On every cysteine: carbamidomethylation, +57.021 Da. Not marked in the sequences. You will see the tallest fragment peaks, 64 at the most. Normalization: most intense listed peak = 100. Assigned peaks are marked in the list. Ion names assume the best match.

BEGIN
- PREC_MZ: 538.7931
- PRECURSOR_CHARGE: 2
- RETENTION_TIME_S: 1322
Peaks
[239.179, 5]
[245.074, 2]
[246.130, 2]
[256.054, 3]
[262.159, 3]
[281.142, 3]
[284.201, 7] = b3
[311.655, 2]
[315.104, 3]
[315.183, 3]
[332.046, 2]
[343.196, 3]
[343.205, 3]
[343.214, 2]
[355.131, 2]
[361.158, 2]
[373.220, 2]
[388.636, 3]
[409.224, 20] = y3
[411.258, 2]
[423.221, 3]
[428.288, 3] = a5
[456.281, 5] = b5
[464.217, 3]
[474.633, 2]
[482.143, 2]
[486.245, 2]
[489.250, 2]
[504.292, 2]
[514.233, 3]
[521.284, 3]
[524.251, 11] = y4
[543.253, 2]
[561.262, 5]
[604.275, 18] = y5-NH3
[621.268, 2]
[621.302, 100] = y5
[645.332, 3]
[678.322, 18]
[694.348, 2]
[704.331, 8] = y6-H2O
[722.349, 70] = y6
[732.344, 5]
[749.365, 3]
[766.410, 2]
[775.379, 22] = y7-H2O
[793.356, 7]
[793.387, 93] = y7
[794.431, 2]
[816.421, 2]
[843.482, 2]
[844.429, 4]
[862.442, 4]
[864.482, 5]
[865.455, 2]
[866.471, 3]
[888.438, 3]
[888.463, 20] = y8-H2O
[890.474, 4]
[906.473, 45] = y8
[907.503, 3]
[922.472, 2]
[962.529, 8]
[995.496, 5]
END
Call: GILATPDFSR (0.99)
Monoisotopic mass: 1075.5662 Da | Mass error: +5.0 ppm | Share of listed intensity explained: 72% | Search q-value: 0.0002 | Residues whose order the peaks leave open: G1-I2, F8-R10

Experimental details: The proteins had been digested by trypsin. Acquired on timsTOF Pro.